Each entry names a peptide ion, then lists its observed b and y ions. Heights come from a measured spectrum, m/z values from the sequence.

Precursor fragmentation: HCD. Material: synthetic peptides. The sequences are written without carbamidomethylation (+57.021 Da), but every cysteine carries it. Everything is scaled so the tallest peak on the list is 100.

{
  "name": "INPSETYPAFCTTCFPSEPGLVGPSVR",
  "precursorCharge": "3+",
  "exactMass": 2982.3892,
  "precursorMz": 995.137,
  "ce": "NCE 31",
  "moz": [175.119,228.134,274.187,325.187,361.219,412.219,441.264,515.294,541.262,597.828,614.362,671.362,727.446,751.377,784.468,801.901,805.373,881.520,902.425,973.463,1010.563,1041.493,1090.019,1097.595,1120.531,1171.551,1194.648,1280.562,1286.596,1341.716,1501.747,1602.794,1703.842,1789.756,1863.873],
  "rel": [26,18,2,2,1,5,19,62,7,14,23,9,6,1,11,3,21,100,9,23,7,4,2,12,5,4,98,5,1,18,5,8,1,1,1],
  "label": ["y1+","b2+","y2+","b3+","y3+","b4+","y9++","y5+","b5+","y12++","y6+","y13++","y7+","y14++","y8+","y15++","b7+","y9+","b8+","b9+","y10+","y19++","y20++","y11+","b10+","y21++","y12+","b11+","y23++","y13+","y14+","y15+","y16+","b15+","y17+"]
}

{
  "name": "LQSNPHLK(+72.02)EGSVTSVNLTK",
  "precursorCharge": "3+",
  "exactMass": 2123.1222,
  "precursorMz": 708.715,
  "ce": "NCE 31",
  "moz": [147.113,242.150,248.160,329.182,331.198,361.245,443.225,475.287,560.293,574.356,632.320,661.388,667.862,677.337,762.436,790.421,792.933,841.460,861.504,898.481,941.997,989.516,990.537,1005.557,1006.026,1119.579,1134.600,1263.633,1334.716,1362.701,1447.800,1550.781,1584.859,1681.912],
  "rel": [32,100,35,15,7,11,9,21,15,18,13,22,9,47,46,5,5,51,9,8,78,10,1,34,25,6,19,4,17,1,1,3,1,2],
  "label": ["y1+","b2+","y2+","b3+","y6++","y3+","b4+","y4+","b9++","y5+","b11++","y6+","y12++","b6+","y7+","b7+","y14++","y15++","y8+","y16++","y17++","b18++","b8+","y10+","y18++","b9+","y11+","b11+","y12+","b12+","y13+","b14+","y14+","y15+"]
}

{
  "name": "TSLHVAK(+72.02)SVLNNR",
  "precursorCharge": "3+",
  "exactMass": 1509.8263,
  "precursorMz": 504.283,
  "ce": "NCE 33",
  "moz": [175.119,189.087,258.648,289.162,403.205,405.229,439.230,448.745,516.289,538.298,605.339,609.336,615.357,702.389,809.452,896.484,973.543,1072.611],
  "rel": [77,6,5,8,44,4,19,6,100,29,21,24,23,49,16,17,8,5],
  "label": ["y1+","b2+","y4++","y2+","y3+","b7++","b4+","b8++","y4+","b5+","y10++","b6+","y5+","y6+","b7+","b8+","y8+","y9+"]
}

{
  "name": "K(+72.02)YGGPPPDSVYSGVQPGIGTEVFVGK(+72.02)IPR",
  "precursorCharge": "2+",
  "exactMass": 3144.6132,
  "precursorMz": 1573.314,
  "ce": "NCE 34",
  "moz": [175.119,272.172,385.256,575.282,642.393,741.462,888.530,987.599,1116.641,1274.710,1286.176,1334.703,1541.869,1826.017,1913.049],
  "rel": [22,33,12,28,40,13,15,18,11,22,10,10,100,18,25],
  "label": ["y1+","y2+","y3+","b5+","y5+","y6+","y7+","y8+","y9+","y11+","y24++","y25++","y14+","y17+","y18+"]
}

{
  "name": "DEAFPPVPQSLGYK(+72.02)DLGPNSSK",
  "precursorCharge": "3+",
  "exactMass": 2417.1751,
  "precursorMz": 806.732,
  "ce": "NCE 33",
  "moz": [147.113,234.145,245.077,316.114,321.177,409.206,463.182,509.264,532.273,589.294,702.378,756.356,817.405,831.920,978.507,1017.521,1180.584,1181.584,1237.606,1238.605,1350.690,1437.722,1662.833],
  "rel": [17,7,100,84,11,12,5,9,28,45,28,10,32,21,88,19,6,5,30,14,6,14,17],
  "label": ["y1+","y2+","b2+","b3+","y3+","y8++","b4+","y9++","y5+","y6+","y7+","b7+","y8+","y15++","y18++","y9+","y10+","b11+","y11+","b12+","y12+","y13+","y15+"]
}

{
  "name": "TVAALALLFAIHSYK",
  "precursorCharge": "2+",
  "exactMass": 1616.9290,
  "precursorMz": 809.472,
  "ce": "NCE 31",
  "moz": [147.113,201.123,272.160,343.198,433.232,456.282,534.267,640.403,718.388,900.555,978.541,1275.746,1346.783,1417.820],
  "rel": [10,2,48,100,1,1,1,6,1,1,35,19,26,2],
  "label": ["y1+","b2+","b3+","b4+","y7++","b5+","y4+","b7+","y6+","b9+","y8+","y11+","y12+","y13+"]
}

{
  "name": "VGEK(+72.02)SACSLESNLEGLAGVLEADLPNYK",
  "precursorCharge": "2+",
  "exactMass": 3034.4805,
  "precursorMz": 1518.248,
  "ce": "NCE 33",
  "moz": [310.176,424.219,521.272,634.356,749.383,820.420,949.463,1062.547,1218.636,1289.674,1459.779],
  "rel": [21,13,100,31,18,16,15,20,19,19,22],
  "label": ["y2+","y3+","y4+","y5+","y6+","y7+","y8+","y9+","y11+","y12+","y14+"]
}

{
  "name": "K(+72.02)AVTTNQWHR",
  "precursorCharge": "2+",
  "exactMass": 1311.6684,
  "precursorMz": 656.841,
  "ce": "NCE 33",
  "moz": [175.119,272.160,312.178,371.229,421.207,471.731,472.277,498.257,521.265,556.783,626.316,740.359,841.406,942.454,1001.505,1041.522,1112.560,1138.564],
  "rel": [22,58,17,47,2,8,4,12,10,3,9,20,36,100,1,79,33,2],
  "label": ["y1+","b2+","y2+","b3+","y6++","y7++","b4+","y3+","y8++","y9++","y4+","y5+","y6+","y7+","b8+","y8+","y9+","b9+"]
}

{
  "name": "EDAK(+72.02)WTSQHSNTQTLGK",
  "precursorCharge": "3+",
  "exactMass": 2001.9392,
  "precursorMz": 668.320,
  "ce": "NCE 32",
  "moz": [147.113,204.134,209.637,245.077,316.114,317.218,418.266,493.257,516.230,546.325,557.286,578.257,600.802,647.372,651.326,702.309,744.365,761.415,843.871,844.424,848.447,879.942,937.456,985.506,1155.506,1200.597,1301.644,1487.724],
  "rel": [21,49,1,34,15,19,15,16,14,6,9,2,41,7,85,4,100,7,1,15,26,13,7,18,1,6,6,4],
  "label": ["y1+","y2+","y4++","b2+","b3+","y3+","y4+","y9++","b4+","y5+","y10++","b9++","y11++","y6+","y12++","b5+","y13++","y7+","b14++","y14++","y8+","y15++","y16++","y9+","b9+","y11+","y12+","y13+"]
}